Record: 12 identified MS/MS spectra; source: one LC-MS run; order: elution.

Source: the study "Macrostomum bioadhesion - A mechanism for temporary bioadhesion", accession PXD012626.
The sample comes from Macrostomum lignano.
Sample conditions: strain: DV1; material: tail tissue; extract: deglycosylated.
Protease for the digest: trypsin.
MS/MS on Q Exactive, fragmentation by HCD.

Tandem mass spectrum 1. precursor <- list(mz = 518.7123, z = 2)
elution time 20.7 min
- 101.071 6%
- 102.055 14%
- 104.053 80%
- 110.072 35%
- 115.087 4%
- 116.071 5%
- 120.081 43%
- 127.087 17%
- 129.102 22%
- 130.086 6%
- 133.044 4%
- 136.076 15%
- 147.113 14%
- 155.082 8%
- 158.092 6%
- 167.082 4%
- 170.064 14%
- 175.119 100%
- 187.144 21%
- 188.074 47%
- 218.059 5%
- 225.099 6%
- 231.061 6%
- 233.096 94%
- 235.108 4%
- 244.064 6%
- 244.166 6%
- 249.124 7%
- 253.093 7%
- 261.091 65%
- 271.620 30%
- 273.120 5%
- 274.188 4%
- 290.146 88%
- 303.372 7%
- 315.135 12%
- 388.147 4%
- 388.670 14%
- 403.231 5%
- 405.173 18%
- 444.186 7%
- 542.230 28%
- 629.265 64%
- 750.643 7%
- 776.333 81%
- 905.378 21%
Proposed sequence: MEFSHDDR (prob. 99%)
Ions assigned: 102.06: immonium E; 104.05: immonium M; 110.07: immonium H; 120.08: immonium F; 158.09: y1-NH3; 175.12: y1; 225.10: int SH; 231.06: int DD; 233.10: a2; 235.11: int FS; 253.09: int HD; 261.09: b2; 271.62: y4(2+); 273.12: y2-NH3; 290.15: y2; 315.14: y5(2+); 388.15: y3-NH3; 388.67: y6(2+); 405.17: y3; 444.19: y7-H2O(2+); 542.23: y4; 629.27: y5; 776.33: y6; 905.38: y7

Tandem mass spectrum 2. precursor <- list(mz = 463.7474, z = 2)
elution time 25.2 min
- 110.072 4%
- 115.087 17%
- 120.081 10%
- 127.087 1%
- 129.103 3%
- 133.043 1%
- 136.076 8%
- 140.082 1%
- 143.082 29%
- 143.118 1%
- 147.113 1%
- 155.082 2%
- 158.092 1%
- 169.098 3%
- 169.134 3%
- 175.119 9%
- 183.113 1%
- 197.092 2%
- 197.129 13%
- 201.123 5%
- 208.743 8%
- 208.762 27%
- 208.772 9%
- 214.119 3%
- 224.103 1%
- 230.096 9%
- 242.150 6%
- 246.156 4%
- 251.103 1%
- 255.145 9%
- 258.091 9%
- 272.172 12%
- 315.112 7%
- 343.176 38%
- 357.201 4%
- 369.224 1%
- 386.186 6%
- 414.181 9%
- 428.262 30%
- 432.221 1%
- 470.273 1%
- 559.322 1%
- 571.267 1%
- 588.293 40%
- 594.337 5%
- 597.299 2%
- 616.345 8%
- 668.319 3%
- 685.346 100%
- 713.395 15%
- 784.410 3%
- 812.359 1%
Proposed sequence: AAVPC(cam)GVPR (prob. 99%)
Ions assigned: 115.09: a2; 133.04: immonium C(cam); 143.08: b2; 158.09: y1-NH3; 169.13: int VP-CO; 175.12: y1; 197.13: int VP; 230.10: int PC(cam)-CO; 242.15: b3; 255.15: y2-NH3; 258.09: int PC(cam); 272.17: y2; 315.11: int PC(cam)G; 343.18: y6(2+); 414.18: int VPC(cam)G; 428.26: y4; 571.27: y5-NH3; 588.29: y5; 668.32: y6-NH3; 685.35: y6; 784.41: y7

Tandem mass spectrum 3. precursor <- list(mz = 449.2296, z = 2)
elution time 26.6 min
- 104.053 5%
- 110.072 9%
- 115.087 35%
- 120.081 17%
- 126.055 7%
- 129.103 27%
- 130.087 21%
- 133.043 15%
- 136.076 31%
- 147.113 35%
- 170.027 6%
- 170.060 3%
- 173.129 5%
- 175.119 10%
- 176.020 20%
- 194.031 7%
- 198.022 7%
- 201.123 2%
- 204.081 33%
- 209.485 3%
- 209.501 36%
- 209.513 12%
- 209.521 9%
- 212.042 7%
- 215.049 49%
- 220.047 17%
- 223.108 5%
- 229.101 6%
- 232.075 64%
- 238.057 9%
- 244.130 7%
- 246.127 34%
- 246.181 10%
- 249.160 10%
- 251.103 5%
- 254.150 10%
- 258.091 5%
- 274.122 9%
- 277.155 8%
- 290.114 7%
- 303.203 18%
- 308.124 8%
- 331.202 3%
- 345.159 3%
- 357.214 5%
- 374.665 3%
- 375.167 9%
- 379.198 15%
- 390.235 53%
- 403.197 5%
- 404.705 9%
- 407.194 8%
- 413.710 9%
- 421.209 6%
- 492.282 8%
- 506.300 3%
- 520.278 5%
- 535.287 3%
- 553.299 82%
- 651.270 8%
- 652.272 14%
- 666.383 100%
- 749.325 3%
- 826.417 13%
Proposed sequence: AC(cam)LYSGVK (prob. 99%)
Ions assigned: 129.10: y1-H2O; 130.09: y1-NH3; 133.04: immonium C(cam); 136.08: immonium Y; 147.11: y1; 204.08: a2; 223.11: int YS-CO; 232.08: b2; 244.13: int SGV; 246.13: int C(cam)L-CO; 246.18: y2; 251.10: int YS; 274.12: int C(cam)L; 277.16: y5(2+); 290.11: int YSG-H2O; 303.20: y3; 308.12: int YSG; 345.16: b3; 390.24: y4; 404.71: y7-H2O(2+); 407.19: int YSGV; 413.71: y7(2+); 421.21: int LYSG; 535.29: y5-H2O; 553.30: y5; 652.27: b6; 666.38: y6; 826.42: y7

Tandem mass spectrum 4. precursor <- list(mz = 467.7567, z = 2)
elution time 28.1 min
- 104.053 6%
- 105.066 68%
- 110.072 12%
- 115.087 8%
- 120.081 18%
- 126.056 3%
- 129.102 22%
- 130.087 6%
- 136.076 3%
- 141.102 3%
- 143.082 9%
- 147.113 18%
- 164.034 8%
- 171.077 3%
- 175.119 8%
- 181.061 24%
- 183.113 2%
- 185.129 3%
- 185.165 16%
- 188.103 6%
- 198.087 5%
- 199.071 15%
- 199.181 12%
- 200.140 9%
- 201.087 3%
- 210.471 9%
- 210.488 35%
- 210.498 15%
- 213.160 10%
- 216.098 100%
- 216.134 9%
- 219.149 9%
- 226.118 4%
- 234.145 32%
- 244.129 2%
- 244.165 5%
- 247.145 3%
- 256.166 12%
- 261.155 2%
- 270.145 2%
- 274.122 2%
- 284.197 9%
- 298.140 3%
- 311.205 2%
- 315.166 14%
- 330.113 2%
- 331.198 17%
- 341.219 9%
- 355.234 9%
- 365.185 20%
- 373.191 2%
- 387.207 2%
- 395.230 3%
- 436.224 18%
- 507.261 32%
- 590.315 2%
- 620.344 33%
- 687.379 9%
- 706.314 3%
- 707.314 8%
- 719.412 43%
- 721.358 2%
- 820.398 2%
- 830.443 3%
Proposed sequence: SQVLAAMSK (prob. 99%)
Ions assigned: 104.05: immonium M; 115.09: int AA-CO; 129.10: y1-H2O; 130.09: y1-NH3; 143.08: int AA; 147.11: y1; 185.13: int LA; 185.17: int VL-CO; 188.10: a2; 198.09: b2-H2O; 199.07: b2-NH3; 213.16: int VL; 216.10: b2; 216.13: y2-H2O; 234.15: y2; 256.17: int LAA; 274.12: int AAM; 284.20: int VLA; 298.14: b3-NH3; 315.17: b3; 341.22: int QVL; 355.23: int VLAA; 365.19: y3; 387.21: int LAAM; 436.22: y4; 507.26: y5; 620.34: y6; 719.41: y7; 830.44: y8-NH3

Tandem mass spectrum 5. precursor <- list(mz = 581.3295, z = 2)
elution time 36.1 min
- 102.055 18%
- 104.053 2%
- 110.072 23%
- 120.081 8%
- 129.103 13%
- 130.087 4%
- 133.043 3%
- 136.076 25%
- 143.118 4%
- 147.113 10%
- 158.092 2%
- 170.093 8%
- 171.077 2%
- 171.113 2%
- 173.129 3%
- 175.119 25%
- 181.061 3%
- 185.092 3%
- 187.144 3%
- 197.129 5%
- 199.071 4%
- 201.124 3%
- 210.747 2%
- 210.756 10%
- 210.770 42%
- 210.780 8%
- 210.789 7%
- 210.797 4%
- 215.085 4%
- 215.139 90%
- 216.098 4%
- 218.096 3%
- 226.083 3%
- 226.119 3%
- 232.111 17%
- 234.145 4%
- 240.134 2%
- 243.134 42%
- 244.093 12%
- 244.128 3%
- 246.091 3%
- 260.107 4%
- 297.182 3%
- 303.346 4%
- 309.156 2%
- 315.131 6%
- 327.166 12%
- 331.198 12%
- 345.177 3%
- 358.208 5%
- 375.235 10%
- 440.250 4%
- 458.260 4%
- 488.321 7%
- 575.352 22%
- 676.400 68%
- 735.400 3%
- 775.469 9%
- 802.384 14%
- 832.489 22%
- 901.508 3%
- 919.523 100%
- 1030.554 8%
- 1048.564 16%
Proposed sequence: LESGVTSISLR (prob. 99%)
Ions assigned: 102.06: immonium E; 158.09: y1-NH3; 173.13: int VT-CO; 175.12: y1; 201.12: int VT; 215.14: a2; 226.12: int SGV-H2O; 243.13: b2; 244.13: int SGV; 345.18: int SGVT; 358.21: y3-NH3; 375.24: y3; 488.32: y4; 575.35: y5; 676.40: y6; 775.47: y7; 832.49: y8; 901.51: y9-H2O; 919.52: y9; 1030.55: y10-H2O; 1048.56: y10

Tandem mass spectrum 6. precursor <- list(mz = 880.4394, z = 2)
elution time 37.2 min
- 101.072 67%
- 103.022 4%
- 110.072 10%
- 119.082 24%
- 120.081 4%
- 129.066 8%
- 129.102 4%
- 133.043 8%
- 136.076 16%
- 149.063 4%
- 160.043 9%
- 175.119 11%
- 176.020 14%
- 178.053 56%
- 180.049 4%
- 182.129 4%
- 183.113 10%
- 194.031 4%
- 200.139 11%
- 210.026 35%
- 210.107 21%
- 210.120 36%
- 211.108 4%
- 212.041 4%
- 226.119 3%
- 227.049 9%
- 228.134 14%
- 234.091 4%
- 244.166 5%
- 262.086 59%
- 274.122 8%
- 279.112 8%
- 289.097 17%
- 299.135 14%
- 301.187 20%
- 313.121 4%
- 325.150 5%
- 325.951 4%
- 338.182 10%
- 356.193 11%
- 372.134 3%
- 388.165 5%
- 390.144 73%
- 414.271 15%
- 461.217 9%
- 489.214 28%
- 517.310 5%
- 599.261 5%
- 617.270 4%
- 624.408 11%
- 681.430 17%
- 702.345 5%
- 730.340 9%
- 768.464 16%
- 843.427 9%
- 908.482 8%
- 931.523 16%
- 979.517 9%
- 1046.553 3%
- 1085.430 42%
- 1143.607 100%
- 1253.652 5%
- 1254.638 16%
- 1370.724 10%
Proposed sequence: TC(cam)QVQPDYSGPILGPK (prob. 99%)
Ions assigned: 101.07: immonium Q; 129.10: y1-H2O; 133.04: immonium C(cam); 136.08: immonium Y; 200.14: int QV-CO; 226.12: int QP; 228.13: int QV; 234.09: a2; 244.17: y2; 262.09: b2; 289.10: int C(cam)Q; 301.19: y3; 356.19: int QVQ; 372.13: b3-H2O; 388.17: int C(cam)QV; 390.14: b3; 414.27: y4; 461.22: a4; 489.21: b4; 599.26: b5-H2O; 617.27: b5; 624.41: y6; 681.43: y7; 768.46: y8; 931.52: y9; 1046.55: y10; 1143.61: y11; 1253.65: y12-H2O; 1254.64: y12-NH3; 1370.72: y13

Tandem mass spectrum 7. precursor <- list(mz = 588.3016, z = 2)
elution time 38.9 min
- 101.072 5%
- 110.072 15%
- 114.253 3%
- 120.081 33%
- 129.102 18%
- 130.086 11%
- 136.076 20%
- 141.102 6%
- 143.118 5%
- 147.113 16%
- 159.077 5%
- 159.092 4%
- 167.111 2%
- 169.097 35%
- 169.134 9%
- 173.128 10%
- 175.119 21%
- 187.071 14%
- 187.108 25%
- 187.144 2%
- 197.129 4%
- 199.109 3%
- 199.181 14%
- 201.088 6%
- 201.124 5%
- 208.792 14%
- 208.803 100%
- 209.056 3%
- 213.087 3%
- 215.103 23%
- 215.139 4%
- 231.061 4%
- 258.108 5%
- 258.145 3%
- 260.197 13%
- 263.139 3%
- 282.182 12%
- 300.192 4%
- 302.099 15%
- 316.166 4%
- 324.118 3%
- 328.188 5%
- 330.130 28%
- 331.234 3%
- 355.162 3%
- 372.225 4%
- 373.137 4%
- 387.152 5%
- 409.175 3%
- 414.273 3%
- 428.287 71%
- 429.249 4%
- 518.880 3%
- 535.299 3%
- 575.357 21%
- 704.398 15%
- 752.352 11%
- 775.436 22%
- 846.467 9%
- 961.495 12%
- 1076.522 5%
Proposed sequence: VDDAAEFPALK (prob. 99%)
Ions assigned: 120.08: immonium F; 129.10: y1-H2O; 130.09: y1-NH3; 141.10: int PA-CO; 147.11: y1; 159.08: int DA-CO; 169.10: int PA; 187.07: int DA; 187.11: a2; 201.09: int AE; 215.10: b2; 231.06: int DD; 258.11: int DAA; 260.20: y2; 282.18: int PAL; 302.10: int DDA; 316.17: int FPA; 330.13: b3; 331.23: y3; 373.14: int DDAA; 387.15: int DAAE; 428.29: y4; 429.25: int FPAL; 575.36: y5; 704.40: y6; 775.44: y7; 846.47: y8; 961.50: y9; 1076.52: y10

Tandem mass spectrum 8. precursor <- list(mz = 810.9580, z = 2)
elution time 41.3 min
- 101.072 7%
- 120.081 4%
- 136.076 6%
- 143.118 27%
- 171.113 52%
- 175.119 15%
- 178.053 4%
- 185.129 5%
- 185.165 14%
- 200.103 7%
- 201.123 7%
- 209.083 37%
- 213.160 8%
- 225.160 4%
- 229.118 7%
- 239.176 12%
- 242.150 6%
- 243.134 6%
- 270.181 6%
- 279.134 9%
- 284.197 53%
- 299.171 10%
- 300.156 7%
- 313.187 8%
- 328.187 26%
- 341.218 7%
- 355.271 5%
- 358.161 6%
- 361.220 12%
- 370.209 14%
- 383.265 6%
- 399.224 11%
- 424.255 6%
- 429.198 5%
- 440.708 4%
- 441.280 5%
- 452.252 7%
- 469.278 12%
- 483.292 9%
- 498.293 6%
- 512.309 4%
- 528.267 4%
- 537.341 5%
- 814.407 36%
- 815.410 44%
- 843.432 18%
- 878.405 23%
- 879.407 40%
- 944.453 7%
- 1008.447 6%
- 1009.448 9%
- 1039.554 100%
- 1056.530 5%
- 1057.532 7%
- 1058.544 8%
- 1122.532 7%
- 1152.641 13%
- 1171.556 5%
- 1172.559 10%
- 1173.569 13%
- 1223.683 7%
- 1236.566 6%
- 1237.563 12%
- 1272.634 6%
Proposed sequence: VGIQALPVPTEQVNR (prob. 90%)
Ions assigned: 101.07: immonium Q; 175.12: y1; 270.18: b3; 299.17: int GIQ; 313.19: int IQA; 370.21: int GIQA; 441.28: a5; 452.25: b5-NH3; 469.28: b5; 843.43: y7; 1039.55: y9; 1152.64: y10; 1223.68: y11
Likely co-fragmented peptide: AVLVDLEPGTM(ox)DSVR [z=2] - 171.11: b2; 284.20: b3; 361.22: y3; 383.27: b4; 498.29: b5; 878.41: y8

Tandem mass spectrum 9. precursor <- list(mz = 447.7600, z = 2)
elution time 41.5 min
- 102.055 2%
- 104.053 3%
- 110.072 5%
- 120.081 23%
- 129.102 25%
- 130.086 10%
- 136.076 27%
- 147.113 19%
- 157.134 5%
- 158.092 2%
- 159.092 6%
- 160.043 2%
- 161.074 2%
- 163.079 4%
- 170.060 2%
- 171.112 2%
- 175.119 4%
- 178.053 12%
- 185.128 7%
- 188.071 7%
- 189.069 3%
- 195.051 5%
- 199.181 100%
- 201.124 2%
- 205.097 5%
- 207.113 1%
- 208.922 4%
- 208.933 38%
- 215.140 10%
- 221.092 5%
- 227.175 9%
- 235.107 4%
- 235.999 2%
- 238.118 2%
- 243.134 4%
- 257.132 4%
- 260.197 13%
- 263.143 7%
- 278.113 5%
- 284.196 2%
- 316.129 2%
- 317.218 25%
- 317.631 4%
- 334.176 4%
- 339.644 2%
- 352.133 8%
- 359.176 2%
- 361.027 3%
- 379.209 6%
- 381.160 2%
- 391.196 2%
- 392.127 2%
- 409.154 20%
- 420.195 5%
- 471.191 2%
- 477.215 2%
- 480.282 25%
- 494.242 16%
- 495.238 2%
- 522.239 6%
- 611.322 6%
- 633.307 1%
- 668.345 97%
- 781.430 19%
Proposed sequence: LIGMYGLK (prob. 99%)
Ions assigned: 104.05: immonium M; 129.10: y1-H2O; 130.09: y1-NH3; 136.08: immonium Y; 147.11: y1; 161.07: int GM-CO; 171.11: int IG; 189.07: int GM; 199.18: a2; 221.09: int YG; 227.18: b2; 260.20: y2; 284.20: b3; 317.22: y3; 334.18: int YGL; 352.13: int GMY; 409.15: int GMYG; 480.28: y4; 611.32: y5; 668.35: y6; 781.43: y7

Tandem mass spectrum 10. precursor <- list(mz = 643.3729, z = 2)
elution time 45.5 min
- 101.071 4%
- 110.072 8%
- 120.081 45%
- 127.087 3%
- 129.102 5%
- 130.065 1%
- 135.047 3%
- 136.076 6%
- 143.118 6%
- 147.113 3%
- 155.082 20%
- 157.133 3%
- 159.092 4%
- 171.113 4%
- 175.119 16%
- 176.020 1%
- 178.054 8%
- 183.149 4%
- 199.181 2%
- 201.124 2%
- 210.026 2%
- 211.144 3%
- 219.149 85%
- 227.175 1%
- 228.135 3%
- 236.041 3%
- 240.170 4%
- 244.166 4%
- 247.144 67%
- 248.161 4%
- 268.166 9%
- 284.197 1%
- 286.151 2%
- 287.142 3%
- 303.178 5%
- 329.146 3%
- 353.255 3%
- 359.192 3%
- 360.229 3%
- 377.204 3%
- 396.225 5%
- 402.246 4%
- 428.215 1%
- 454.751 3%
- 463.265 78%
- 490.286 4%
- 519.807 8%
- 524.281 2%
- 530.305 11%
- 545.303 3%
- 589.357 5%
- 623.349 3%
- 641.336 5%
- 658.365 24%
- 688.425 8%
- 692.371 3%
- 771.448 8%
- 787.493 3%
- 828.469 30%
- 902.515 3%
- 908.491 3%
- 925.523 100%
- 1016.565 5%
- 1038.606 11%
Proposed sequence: VGLNDVVVLETK (prob. 90%)
Ions assigned: 129.10: a2; 147.11: y1; 248.16: y2; 359.19: y3-H2O; 377.20: y3; 490.29: y4; 589.36: y5; 688.43: y6; 787.49: y7; 902.52: y8; 1016.57: y9
Likely co-fragmented peptide: FVLPGIQQVQR [z=2] - 175.12: y1; 247.14: b2; 303.18: y2; 360.23: b3; 402.25: y3; 530.31: y4; 658.37: y5; 771.45: y6; 828.47: y7; 925.52: y8; 1038.61: y9

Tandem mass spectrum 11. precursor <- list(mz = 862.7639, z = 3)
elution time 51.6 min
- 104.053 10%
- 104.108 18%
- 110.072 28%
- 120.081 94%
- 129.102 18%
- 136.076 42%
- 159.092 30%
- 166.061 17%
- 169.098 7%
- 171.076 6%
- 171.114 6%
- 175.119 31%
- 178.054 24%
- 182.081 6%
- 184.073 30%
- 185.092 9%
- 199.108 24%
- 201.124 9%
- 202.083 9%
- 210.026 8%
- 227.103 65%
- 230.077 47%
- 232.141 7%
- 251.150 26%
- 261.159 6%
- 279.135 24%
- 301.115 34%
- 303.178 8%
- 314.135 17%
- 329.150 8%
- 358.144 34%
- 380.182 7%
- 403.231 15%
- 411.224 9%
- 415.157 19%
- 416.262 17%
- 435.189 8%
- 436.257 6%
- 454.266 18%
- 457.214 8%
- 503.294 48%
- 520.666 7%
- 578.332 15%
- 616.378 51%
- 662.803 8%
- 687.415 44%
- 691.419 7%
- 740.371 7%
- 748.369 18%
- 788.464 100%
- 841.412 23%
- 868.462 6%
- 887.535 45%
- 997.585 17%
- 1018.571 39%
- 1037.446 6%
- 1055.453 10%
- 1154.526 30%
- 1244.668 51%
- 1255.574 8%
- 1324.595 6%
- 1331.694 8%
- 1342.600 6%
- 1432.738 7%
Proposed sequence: NDANPATHSFVTSPEMVTALSLAGR (prob. 99%)
Ions assigned: 104.05: immonium M; 110.07: immonium H; 120.08: immonium F; 169.10: int PA; 175.12: y1; 185.09: int SP; 199.11: int PE-CO; 201.12: int VT; 202.08: a2; 227.10: int PE; 230.08: b2; 232.14: y2; 301.12: b3; 303.18: y3; 314.14: int SPE; 358.14: int PEM; 415.16: b4; 416.26: y4; 457.21: int PEMV; 503.29: y5; 616.38: y6; 662.80: b13-H2O(2+); 687.42: y7; 788.46: y8; 887.54: y9; 1018.57: y10; 1037.45: b10-H2O; 1055.45: b10; 1154.53: b11; 1244.67: y12; 1255.57: b12; 1324.60: b13-H2O; 1331.69: y13; 1342.60: b13; 1432.74: y14

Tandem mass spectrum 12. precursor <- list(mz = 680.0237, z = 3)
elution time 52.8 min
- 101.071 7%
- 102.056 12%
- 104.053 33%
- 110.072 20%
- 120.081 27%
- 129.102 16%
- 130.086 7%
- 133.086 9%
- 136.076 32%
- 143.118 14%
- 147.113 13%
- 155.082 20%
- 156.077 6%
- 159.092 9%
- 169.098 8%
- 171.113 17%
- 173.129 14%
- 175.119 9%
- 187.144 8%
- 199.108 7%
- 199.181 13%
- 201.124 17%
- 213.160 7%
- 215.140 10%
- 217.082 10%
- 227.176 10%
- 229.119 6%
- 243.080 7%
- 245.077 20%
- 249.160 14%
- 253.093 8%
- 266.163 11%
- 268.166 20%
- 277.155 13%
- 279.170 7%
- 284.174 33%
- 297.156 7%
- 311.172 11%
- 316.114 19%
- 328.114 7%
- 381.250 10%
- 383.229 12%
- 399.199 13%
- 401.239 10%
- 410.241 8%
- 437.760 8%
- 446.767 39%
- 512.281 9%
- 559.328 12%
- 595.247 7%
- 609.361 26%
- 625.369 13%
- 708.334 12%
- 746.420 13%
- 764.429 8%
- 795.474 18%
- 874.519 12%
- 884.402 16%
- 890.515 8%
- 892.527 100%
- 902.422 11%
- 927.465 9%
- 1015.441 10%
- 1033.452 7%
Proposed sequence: LGGTVEDTEMIPGLLLDHK (prob. 99%)
Ions assigned: 102.06: immonium E; 104.05: immonium M; 110.07: immonium H; 129.10: y1-H2O; 130.09: y1-NH3; 143.12: a2; 147.11: y1; 155.08: int PG; 171.11: b2; 173.13: int TV-CO; 199.18: int LL-CO; 201.12: int TV; 217.08: int DT; 227.18: int LL; 229.12: int VE; 245.08: int ED; 253.09: int DH; 266.16: y2-H2O; 268.17: int IPG; 284.17: y2; 311.17: b4-H2O; 381.25: int IPGL; 399.20: y3; 410.24: b5-H2O; 437.76: y8-H2O(2+); 446.77: y8(2+); 512.28: y4; 609.36: int PGLLLD; 625.37: y5; 795.47: y7; 874.52: y8-H2O; 884.40: b9-H2O; 892.53: y8; 1015.44: b10-H2O; 1033.45: b10